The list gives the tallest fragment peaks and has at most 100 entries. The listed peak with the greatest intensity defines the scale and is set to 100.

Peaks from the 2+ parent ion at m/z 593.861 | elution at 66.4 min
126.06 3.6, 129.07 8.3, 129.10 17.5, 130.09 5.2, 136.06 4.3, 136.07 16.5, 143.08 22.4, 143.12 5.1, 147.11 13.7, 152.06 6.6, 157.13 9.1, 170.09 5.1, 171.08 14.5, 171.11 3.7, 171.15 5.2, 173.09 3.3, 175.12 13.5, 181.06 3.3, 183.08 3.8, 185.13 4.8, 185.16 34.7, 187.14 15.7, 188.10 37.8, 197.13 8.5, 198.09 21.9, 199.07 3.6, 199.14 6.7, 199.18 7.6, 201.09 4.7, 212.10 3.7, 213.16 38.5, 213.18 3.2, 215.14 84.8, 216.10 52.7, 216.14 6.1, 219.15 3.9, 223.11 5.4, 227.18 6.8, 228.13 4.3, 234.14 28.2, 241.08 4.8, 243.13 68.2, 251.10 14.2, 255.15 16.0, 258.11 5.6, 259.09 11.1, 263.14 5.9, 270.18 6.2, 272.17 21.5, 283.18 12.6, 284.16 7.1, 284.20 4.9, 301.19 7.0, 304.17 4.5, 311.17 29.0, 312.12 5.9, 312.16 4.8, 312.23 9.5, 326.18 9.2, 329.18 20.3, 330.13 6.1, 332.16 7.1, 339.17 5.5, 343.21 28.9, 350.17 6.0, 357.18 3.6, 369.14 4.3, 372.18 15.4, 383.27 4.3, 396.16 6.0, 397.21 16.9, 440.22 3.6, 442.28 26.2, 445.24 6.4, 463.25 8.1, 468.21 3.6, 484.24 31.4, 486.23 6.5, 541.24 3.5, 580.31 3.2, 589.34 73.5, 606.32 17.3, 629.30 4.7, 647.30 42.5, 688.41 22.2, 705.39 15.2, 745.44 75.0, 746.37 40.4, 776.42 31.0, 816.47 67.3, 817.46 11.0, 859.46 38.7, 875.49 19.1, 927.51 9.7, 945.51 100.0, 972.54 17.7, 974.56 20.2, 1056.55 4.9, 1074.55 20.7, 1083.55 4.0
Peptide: LVVVAVGSSTVR
Confidence: 90%
Modifications: none
Bond coverage: 6 of 11
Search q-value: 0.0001
Stretches of unproven order: L1-V2, G7-V11
Ions assigned:
* 175.12 = y1
* 606.32 = y6
* 705.39 = y7
* 776.42 = y8
* 875.49 = y9
* 974.56 = y10
* 213.16 = b2
* 312.23 = b3
* 445.24 = y4-NH3
* 185.16 = a2
Likely co-fragmented peptide: LEEAGVFVAPR, charge 2, m/z 594.32; its peaks: b2 243.13, y2 272.17, y3 343.21, b3 372.18, y4 442.28, y5 589.34, y6 688.41, y7 745.44, y8 816.47, y9 945.51

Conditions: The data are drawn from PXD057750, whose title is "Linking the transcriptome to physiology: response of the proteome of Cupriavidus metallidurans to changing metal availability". The sample is from Cupriavidus metallidurans CH34. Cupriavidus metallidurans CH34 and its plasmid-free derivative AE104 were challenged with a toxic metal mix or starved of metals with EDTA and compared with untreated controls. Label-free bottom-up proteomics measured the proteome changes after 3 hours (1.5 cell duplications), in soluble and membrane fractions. Peptides were generated by digestion with trypsin. MS/MS on Orbitrap Exploris 480, fragmentation by HCD.